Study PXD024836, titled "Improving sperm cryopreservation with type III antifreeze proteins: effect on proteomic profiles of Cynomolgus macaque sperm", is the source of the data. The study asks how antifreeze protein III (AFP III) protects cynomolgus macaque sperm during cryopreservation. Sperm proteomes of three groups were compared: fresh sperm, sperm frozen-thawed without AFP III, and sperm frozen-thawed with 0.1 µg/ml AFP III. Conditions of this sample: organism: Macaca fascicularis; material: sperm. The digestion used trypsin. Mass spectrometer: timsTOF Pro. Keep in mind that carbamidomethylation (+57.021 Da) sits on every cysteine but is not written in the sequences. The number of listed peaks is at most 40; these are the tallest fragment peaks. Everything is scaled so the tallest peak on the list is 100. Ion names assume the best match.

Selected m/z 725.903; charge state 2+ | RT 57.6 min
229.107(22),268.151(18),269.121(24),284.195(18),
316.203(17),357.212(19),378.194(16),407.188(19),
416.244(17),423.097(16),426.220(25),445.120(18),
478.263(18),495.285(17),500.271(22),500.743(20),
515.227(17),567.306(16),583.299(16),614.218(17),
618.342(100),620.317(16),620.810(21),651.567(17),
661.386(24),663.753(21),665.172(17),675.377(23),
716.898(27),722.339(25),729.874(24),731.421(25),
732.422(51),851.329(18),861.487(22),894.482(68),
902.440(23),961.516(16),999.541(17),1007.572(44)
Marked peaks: 618.342 y5, 731.421 y6, 894.482 y7, 1007.572 y8, 675.377 y12 2+, 357.212 y6-H2O 2+, 495.285 y8-H2O 2+, 716.898 precursor-H2O 2+, 284.195 int. GLL
Match: TATGLLYIIETQK (0.90)
PTMs: none | Bond coverage: 5 of 12 | Stretches of unproven order: A2-L5, I9-K13